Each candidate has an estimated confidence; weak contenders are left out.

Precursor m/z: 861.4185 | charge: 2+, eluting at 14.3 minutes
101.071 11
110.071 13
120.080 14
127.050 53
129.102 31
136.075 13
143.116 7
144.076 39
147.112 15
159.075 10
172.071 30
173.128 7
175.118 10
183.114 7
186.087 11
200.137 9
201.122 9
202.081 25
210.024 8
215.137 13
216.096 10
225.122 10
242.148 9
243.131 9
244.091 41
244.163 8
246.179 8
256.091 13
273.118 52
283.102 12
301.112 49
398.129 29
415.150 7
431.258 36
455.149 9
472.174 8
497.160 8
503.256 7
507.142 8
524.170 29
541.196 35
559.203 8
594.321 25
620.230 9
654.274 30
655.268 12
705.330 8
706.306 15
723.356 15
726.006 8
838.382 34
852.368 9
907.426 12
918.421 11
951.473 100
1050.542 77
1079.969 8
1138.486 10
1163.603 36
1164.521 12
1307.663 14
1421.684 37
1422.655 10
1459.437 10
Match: [+57.0215]-NENGSLVLDEYGQVK (confidence 50%); alternatively NE[+57.0215]NGSLVLDEYGQVK (confidence 30%)
Measured neutral mass: 1720.822 Da
Matched peaks under the best match:
951.473  y8
1050.542  y9
273.118  a2
301.112  b2
244.091  int EN
144.076  a1
1163.603  y10
431.258  y4
541.196  b5-18
838.382  y7
129.102  y1-18
172.071  b1
654.274  b6-18
398.129  b3-17
594.321  y5
723.356  y6
147.112  y1
1307.663  y12
136.075  Y immonium
655.268  b6-17
283.102  b2-18
186.087  int GQ
101.071  Q immonium
216.096  int EN-28
201.122  int SL
455.149  b4-17
559.203  b5
472.174  b4
246.179  y2
415.150  b3
173.128  int SL-28

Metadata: The study covers Dictyostelium discoideum and Salmonella enterica subsp. enterica serovar Typhimurium str. 14028S. Conditions of this sample: fraction: gel slice 5. The protease used was trypsin. How were the spectra acquired? On Q Exactive, using HCD.